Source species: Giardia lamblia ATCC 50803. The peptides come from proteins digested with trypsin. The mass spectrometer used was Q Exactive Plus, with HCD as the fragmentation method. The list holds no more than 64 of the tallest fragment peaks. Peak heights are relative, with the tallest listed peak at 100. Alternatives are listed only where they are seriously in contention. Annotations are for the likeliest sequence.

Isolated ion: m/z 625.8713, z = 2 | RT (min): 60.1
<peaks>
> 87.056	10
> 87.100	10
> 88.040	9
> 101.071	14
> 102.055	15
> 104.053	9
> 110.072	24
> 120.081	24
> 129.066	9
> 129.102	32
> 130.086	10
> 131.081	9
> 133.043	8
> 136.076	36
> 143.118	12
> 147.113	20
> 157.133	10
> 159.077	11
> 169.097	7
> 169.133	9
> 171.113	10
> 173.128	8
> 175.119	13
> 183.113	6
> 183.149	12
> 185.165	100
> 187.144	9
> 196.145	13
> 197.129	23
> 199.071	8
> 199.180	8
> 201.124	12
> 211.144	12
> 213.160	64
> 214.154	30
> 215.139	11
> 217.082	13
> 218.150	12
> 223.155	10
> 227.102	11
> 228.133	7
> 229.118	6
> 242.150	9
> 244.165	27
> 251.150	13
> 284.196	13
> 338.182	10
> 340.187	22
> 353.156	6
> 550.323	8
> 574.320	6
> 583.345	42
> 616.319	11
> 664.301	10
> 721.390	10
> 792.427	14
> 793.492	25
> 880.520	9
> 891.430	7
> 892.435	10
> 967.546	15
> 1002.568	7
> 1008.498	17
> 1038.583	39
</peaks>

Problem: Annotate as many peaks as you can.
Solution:
147.113 y1 +K
244.165 y2 +P
583.345 y5 +PLE
880.520 y8 +SPI
967.546 y9 +S
1038.583 y10 +A
213.160 b2 +LV
284.196 b3 +A
129.102 y1-H2O
130.086 y1-NH3
185.165 a2
340.187 internal-PLE
550.323 internal-PIPLE
102.055 Imm-E

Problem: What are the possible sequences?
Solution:
  LVASSPIPLEPK (almost certain)

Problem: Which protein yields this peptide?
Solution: Uncharacterized protein (GL50803_0016353, A8B686, Giardia intestinalis), residues 121 to 132.

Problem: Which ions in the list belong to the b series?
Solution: b2 and b3.

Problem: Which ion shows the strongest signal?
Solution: Peak m/z 185.165 -> a2: the first 2 residues (LV), charge 1+, minus CO.